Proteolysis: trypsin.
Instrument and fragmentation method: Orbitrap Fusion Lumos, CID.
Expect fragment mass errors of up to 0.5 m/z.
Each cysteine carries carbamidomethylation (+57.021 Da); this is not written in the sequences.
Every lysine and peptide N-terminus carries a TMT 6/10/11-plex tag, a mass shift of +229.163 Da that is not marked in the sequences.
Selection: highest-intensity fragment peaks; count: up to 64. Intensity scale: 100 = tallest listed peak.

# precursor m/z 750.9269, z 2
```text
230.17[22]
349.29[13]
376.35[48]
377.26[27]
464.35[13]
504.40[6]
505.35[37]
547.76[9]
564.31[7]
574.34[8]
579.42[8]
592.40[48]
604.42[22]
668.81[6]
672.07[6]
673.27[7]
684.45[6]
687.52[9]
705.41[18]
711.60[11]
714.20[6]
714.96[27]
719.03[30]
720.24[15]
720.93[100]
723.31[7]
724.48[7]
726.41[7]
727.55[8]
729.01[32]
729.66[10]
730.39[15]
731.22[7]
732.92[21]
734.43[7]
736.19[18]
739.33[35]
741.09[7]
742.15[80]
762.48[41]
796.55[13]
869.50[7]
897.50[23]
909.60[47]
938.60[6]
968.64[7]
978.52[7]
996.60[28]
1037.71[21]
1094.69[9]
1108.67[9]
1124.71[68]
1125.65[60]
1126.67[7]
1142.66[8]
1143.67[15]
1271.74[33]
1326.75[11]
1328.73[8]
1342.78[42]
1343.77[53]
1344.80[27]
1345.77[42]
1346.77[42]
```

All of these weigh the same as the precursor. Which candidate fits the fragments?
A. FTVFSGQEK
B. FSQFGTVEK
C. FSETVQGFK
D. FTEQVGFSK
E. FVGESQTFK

B = FSQFGTVEK. Matched b and y ions stand at 7 for A, 15 for B, 7 for C, 4 for D and 6 for E.

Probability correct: 99%
Labelled peaks:
349.29,a1+
376.35,y1+
377.26,b1+
464.35,b2+
505.35,y2+
564.31,a3+
574.34,b3-H2O+
592.40,b3+
604.42,y3+
687.52,y4-H2O+
705.41,y4+
739.33,b4+
742.15,p-H2O++
762.48,y5+
796.55,b5+
869.50,a6+
897.50,b6+
909.60,y6+
968.64,a7+
978.52,b7-H2O+
996.60,b7+
1037.71,y7+
1108.67,b8-NH3+
1124.71,y8+